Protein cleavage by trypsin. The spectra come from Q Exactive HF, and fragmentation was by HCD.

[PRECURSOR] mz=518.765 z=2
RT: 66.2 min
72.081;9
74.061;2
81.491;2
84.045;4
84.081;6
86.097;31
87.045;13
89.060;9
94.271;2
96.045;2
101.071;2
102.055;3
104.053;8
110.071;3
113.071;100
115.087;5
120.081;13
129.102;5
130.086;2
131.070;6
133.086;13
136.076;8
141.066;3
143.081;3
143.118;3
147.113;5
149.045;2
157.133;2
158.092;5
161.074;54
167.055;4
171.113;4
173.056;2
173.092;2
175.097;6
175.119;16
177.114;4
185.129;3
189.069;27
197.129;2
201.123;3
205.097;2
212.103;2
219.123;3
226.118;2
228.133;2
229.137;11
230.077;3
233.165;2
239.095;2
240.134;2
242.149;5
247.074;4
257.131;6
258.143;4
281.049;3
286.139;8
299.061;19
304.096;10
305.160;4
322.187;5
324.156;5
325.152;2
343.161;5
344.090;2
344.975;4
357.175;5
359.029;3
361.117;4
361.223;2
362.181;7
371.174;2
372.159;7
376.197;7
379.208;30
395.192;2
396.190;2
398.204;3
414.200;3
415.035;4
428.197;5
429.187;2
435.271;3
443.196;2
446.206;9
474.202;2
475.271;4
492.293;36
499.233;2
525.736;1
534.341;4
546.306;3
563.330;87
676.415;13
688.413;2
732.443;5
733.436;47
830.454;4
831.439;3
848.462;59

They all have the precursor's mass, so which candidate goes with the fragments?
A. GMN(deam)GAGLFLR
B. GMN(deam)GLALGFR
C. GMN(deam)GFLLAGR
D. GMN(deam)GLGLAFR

The answer is B. b and y ions matched in the spectrum: 8 for A, 12 for B, 7 for C and 10 for D.

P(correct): 99%
Fragment matches: {"y1": 175.12, "y2": 322.19, "y3": 379.21, "y4": 492.29, "y5": 563.33, "y6": 676.42, "y7": 733.44, "y8": 848.46, "b2": 189.07, "b3": 304.10, "b4": 361.12, "b5": 474.20, "y1-NH3": 158.09, "y2-NH3": 305.16, "y3-NH3": 362.18, "y4-NH3": 475.27, "y5-NH3": 546.31, "y8-NH3": 831.44, "b4-NH3": 344.09, "a2": 161.07, "a5": 446.21, "int GL-CO": 143.12, "int LA-CO": 157.13, "int GL": 171.11, "int N(deam)G": 173.06, "int LA": 185.13, "int GF": 205.10, "int GLA": 242.15, "int MN(deam)": 247.07, "int N(deam)GL": 286.14, "int N(deam)GLA": 357.18, "L/I immonium": 86.10, "M immonium": 104.05, "F immonium": 120.08}